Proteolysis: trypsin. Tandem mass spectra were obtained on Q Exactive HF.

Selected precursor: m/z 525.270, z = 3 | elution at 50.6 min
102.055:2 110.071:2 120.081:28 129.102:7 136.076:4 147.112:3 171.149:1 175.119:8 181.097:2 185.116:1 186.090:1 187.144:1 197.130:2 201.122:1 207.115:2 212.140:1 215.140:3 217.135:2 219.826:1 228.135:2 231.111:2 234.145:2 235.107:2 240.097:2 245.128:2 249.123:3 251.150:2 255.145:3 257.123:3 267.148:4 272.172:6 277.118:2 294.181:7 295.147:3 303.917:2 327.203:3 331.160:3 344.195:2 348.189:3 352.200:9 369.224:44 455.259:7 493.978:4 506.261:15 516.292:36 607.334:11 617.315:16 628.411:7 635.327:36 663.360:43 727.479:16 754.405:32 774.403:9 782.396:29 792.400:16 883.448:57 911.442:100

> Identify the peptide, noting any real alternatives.
RPFFSFEFFPPR
How sure: very high

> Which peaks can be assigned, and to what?
175.119 y1, 272.172 y2, 369.224 y3, 185.116 y3++, 516.292 y4, 663.360 y5, 792.400 y6, 635.327 b5, 782.396 b6, 911.442 b7, 255.145 y2-NH3, 352.200 y3-NH3, 617.315 b5-H2O, 607.334 a5, 754.405 a6, 883.448 a7, 217.135 int PF-CO, 235.107 int FS, 245.128 int PF, 249.123 int FE-CO, 277.118 int FE, 102.055 Imm-E, 120.081 Imm-F